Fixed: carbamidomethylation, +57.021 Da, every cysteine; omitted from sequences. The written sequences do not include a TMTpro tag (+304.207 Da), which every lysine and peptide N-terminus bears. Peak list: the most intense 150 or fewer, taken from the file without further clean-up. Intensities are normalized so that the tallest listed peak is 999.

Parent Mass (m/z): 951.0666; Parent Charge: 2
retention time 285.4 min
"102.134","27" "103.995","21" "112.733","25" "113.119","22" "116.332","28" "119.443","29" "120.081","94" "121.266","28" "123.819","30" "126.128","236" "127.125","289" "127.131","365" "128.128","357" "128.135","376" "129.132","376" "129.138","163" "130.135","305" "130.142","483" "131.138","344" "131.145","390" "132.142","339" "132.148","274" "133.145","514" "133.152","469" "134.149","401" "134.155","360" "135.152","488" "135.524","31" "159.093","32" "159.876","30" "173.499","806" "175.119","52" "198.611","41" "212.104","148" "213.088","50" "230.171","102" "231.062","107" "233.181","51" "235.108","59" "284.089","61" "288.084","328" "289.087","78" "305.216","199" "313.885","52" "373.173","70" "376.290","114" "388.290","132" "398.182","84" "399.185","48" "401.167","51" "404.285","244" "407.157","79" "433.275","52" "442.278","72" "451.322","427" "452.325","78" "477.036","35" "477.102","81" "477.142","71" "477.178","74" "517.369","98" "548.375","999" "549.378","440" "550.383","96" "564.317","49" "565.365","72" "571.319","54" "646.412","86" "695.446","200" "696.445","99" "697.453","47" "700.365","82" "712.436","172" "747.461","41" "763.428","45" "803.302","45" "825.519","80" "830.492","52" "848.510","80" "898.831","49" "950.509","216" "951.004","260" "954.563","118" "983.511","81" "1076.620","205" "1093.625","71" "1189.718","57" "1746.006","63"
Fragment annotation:
133.145,reporter ion
135.152,reporter ion
130.142,reporter ion
133.152,reporter ion
451.322,y1
134.149,reporter ion
131.145,reporter ion
128.135,reporter ion
129.132,reporter ion
127.131,reporter ion
134.155,reporter ion
128.128,reporter ion
131.138,reporter ion
132.142,reporter ion
130.135,reporter ion
127.125,reporter ion
132.148,reporter ion
404.285,b1
126.128,reporter ion
1076.620,b7
305.216,whole tag
712.436,y3
129.138,reporter ion
954.563,y5
376.290,a1
517.369,b2
120.081,immonium F
646.412,b3
825.519,y4
848.510,b5
452.325,y1 isotope
565.365,y2
830.492,b5-H2O
747.461,b4
Suggested sequence: VLETTVEIFNK
Confidence: 99%
Could also be: none in contention
Modified residues: only the fixed ones
Monoisotopic mass: 1900.1167 Da
Precursor mass error: +1.0 ppm
Source protein: Vacuolar protein sorting-associated protein 35 (Vps35, Q9EQH3)
Position in protein: 372-382
Stretches of unproven order: none

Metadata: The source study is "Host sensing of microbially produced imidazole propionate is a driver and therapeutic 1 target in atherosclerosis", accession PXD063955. Sample from Mus musculus. The proteins underwent trypsin digestion. The mass spectrometer used was Orbitrap Fusion, with HCD as the fragmentation method.